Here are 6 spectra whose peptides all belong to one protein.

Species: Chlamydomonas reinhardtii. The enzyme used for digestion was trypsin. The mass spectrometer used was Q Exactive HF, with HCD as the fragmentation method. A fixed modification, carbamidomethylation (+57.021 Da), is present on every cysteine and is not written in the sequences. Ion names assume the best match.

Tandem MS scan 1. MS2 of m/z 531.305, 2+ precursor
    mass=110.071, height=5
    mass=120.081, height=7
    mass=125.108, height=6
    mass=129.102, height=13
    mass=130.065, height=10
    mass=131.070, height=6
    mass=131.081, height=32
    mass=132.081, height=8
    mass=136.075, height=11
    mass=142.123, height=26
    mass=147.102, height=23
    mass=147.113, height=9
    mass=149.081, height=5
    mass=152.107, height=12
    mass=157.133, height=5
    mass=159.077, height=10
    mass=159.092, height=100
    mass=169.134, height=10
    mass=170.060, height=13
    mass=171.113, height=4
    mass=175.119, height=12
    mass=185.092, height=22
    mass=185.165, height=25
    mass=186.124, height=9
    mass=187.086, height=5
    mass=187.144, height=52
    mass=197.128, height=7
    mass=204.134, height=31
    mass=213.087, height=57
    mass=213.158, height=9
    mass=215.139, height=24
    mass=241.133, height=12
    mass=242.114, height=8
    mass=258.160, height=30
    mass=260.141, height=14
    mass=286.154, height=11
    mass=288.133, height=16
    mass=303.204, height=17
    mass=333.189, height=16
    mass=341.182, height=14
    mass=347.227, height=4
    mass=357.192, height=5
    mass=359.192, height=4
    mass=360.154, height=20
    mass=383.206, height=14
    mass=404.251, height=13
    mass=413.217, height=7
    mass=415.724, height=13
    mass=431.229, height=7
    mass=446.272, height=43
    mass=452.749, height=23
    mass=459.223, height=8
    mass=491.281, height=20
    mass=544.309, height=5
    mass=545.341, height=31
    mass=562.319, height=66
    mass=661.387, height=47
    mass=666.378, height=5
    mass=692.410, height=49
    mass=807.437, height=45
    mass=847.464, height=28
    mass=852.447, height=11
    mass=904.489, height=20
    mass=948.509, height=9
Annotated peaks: 129.102: y1-H2O, 147.113: y1, 159.092: W immonium, 186.124: y2-H2O, 187.144: a2, 197.128: b2-H2O, 204.134: y2, 215.139: b2, 303.204: y3, 357.192: internal WVA, 359.192: internal VAST, 383.206: b3-H2O, 404.251: y4, 415.724: y8-NH3++, 491.281: y5, 544.309: y6-H2O, 562.319: y6, 661.387: y7, 847.464: y8, 948.509: y9
Possible peptides:
* LTWVASTVGK (very strong, 99%)

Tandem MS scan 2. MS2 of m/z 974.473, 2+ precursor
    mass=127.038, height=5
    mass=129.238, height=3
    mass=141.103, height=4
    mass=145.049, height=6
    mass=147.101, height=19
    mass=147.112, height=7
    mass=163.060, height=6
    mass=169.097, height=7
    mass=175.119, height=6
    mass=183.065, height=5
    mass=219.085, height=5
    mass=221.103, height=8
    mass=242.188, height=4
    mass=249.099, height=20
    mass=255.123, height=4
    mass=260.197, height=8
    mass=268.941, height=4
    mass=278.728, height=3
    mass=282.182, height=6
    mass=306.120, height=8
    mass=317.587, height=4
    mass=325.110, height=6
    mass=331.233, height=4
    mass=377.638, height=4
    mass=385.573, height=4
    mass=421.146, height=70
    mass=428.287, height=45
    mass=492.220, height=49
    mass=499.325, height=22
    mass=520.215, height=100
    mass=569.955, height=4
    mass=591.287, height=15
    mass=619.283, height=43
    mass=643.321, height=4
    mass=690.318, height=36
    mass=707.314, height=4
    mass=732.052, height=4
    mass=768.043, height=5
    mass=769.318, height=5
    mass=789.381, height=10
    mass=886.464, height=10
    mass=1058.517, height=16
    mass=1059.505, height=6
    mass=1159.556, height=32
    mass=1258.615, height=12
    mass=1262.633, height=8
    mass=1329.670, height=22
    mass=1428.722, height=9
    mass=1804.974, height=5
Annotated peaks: 141.103: internal AP-CO, 147.112: y1, 169.097: internal AP, 221.103: a2, 242.188: y2-H2O, 249.099: b2, 260.197: y2, 282.182: internal PAL, 306.120: b3, 331.233: y3, 421.146: b4, 428.287: y4, 492.220: a5, 499.325: y5, 520.215: b5, 591.287: a6, 619.283: b6, 690.318: b7, 789.381: b8, 886.464: y9, 1058.517: y11, 1159.556: y12, 1258.615: y13, 1329.670: y14, 1428.722: y15
Possible peptides:
* (pyro)-QHGDVVAVTGDGTNDAPALK (very strong, 99%)

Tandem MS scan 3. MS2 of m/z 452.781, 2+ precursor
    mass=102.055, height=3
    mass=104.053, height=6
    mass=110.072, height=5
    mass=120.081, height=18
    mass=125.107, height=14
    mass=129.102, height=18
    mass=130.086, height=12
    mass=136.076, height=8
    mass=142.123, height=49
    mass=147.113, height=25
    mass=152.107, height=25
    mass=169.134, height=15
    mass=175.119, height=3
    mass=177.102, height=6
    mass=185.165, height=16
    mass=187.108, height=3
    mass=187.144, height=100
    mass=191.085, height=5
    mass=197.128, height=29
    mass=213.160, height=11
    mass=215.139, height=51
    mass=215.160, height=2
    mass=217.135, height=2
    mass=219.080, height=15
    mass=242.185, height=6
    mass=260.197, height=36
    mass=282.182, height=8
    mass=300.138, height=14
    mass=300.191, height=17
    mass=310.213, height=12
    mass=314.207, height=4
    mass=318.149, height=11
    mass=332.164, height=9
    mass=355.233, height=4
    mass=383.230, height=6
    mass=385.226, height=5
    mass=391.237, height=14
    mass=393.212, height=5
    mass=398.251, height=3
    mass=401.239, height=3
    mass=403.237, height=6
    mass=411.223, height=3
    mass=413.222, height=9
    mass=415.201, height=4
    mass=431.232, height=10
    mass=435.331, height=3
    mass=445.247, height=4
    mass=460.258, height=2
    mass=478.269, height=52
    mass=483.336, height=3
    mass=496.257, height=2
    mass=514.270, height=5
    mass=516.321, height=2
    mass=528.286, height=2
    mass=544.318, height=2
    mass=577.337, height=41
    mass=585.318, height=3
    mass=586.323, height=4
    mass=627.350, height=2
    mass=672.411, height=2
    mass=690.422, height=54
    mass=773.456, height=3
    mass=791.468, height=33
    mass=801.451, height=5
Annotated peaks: 104.053: M immonium, 129.102: y1-H2O, 130.086: y1-NH3, 147.113: y1, 185.165: internal LV-CO, 187.108: internal VS, 187.144: a2, 191.085: internal SM-CO, 197.128: b2-H2O, 213.160: internal LV, 215.139: b2, 219.080: internal SM, 242.185: y2-H2O, 260.197: y2, 282.182: internal LVS-H2O, 300.138: internal VSM-H2O, 300.191: internal LVS, 310.213: b3-H2O, 314.207: internal TLV, 318.149: internal VSM, 332.164: internal SML, 391.237: y3, 401.239: internal TLVS, 431.232: internal LVSM, 460.258: y4-H2O, 478.269: y4, 577.337: y5, 627.350: b6-H2O, 672.411: y6-H2O, 690.422: y6, 773.456: y7-H2O, 791.468: y7
Possible peptides:
* LTLVSMLK (very strong, 99%)

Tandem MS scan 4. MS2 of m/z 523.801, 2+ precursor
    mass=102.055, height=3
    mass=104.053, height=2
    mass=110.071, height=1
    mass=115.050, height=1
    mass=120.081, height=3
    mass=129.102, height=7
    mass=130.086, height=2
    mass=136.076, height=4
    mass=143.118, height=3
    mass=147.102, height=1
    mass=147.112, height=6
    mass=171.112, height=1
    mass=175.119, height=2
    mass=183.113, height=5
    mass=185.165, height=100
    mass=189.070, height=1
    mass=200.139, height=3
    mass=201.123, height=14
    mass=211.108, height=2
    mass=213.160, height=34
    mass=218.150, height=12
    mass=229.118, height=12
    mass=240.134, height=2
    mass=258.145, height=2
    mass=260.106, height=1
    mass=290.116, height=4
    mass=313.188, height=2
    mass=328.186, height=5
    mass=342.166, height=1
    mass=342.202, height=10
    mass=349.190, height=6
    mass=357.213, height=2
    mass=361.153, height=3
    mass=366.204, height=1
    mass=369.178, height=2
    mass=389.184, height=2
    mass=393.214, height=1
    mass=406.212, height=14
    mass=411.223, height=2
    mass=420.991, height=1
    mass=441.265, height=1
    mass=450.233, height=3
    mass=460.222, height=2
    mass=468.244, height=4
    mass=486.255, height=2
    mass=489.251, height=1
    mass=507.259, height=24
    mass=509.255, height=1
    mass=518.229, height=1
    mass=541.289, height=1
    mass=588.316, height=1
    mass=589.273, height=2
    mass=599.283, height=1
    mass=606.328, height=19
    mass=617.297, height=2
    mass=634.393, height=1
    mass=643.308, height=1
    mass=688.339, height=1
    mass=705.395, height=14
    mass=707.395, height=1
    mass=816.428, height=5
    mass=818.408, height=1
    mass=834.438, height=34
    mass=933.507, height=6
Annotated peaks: 102.055: E immonium, 104.053: M immonium, 129.102: y1-H2O, 130.086: y1-NH3, 147.112: y1, 185.165: a2, 189.070: internal GM, 200.139: y2-H2O, 201.123: y2-NH3, 211.108: internal VE-H2O, 213.160: b2, 218.150: y2, 229.118: internal VE, 240.134: internal VTG-H2O, 258.145: internal VTG, 260.106: internal GMA, 290.116: internal TGM, 328.186: internal VEV, 342.202: b3, 349.190: y3, 357.213: internal VVTG, 361.153: internal TGMA, 389.184: y4-NH3, 406.212: y4, 441.265: b4, 489.251: y5-H2O, 507.259: y5, 588.316: y6-H2O, 606.328: y6, 705.395: y7, 816.428: y8-H2O, 834.438: y8, 933.507: y9
Possible peptides:
* LVEVVTGMAK (very strong, 99%)

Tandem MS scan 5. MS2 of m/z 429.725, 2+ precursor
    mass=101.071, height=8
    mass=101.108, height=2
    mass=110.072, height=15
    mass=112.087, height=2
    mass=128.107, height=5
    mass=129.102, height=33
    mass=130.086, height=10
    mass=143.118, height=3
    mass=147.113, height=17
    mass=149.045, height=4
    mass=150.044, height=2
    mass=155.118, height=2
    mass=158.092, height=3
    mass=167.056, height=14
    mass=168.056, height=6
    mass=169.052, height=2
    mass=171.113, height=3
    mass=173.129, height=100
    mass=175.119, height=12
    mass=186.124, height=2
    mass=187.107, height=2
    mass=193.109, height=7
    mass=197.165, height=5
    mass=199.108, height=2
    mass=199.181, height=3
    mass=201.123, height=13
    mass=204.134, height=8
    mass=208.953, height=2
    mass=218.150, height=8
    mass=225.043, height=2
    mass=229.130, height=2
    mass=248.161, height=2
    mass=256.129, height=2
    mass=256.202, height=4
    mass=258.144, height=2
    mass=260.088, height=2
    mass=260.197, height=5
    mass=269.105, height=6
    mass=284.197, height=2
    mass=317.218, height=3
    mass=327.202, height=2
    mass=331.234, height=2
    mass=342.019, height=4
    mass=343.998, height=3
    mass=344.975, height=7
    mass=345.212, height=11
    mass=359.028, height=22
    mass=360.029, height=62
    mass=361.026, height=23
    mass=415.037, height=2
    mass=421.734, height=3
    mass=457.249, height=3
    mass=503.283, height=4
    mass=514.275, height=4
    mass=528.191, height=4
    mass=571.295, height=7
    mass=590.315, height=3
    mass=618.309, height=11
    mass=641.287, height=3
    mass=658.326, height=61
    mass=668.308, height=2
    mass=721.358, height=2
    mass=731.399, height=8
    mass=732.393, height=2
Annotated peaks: 112.087: R-NH3 immonium, 158.092: y1-NH3, 173.129: a2, 175.119: y1, 201.123: b2, 229.130: y4++, 457.249: y4, 514.275: y5, 571.295: y6, 658.326: y7
Possible peptides:
* TVSGGPNAR (very strong, 99%)
Likely co-fragmented peptide: HMSGDLAK, charge 2, m/z 429.71; its peaks: 147.113: y1, 218.150: y2, 269.105: b2, 331.234: y3, 503.283: y5, 590.315: y6, 721.358: y7

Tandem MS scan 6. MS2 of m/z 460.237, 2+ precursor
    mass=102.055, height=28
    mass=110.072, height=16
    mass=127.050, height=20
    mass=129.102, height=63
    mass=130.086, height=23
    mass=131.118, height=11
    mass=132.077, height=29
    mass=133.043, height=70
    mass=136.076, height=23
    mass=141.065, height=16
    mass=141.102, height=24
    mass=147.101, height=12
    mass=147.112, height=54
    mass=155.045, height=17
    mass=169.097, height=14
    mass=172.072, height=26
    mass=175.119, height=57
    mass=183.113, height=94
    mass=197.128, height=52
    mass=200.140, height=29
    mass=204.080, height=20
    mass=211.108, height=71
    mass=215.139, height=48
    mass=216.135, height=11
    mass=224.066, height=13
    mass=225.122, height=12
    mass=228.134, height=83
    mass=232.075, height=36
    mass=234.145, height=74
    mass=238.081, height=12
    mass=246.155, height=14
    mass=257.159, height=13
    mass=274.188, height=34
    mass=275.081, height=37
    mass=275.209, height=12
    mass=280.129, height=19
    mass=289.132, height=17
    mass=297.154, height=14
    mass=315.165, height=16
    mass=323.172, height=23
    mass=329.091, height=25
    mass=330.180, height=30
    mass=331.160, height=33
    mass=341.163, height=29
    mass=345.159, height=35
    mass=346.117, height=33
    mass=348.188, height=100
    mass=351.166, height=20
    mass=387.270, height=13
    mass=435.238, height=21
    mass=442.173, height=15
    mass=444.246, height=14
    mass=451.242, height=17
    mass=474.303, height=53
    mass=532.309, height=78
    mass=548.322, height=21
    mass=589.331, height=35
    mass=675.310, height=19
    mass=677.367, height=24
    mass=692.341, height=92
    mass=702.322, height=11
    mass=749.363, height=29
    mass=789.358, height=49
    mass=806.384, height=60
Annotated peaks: 129.102: y1-H2O, 130.086: y1-NH3, 133.043: C(cam) immonium, 147.112: y1, 200.140: a2, 211.108: b2-NH3, 216.135: y2-H2O, 228.134: b2, 234.145: y2, 297.154: internal LNS-H2O, 315.165: internal LNS, 330.180: y3-H2O, 331.160: y3-NH3, 345.159: internal CAL, 346.117: internal NCA, 348.188: y3, 442.173: b4-NH3, 444.246: y4-NH3, 532.309: y5, 675.310: y6-NH3, 692.341: y6, 789.358: y7-NH3, 806.384: y7
Possible peptides:
* LNCALNSK (very strong, 99%)

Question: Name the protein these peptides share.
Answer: Calcium-transporting ATPase (CHLRE_12g505350v5, A0A2K3D2Z5).

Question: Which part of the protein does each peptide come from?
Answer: LTWVASTVGK (277-286), LNCALNSK (420-427), LVEVVTGMAK (528-537), LTLVSMLK (662-669), QHGDVVAVTGDGTNDAPALK (670-689), TVSGGPNAR (1103-1111).

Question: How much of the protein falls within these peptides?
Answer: 6% coverage, from 65 of 1127 residues.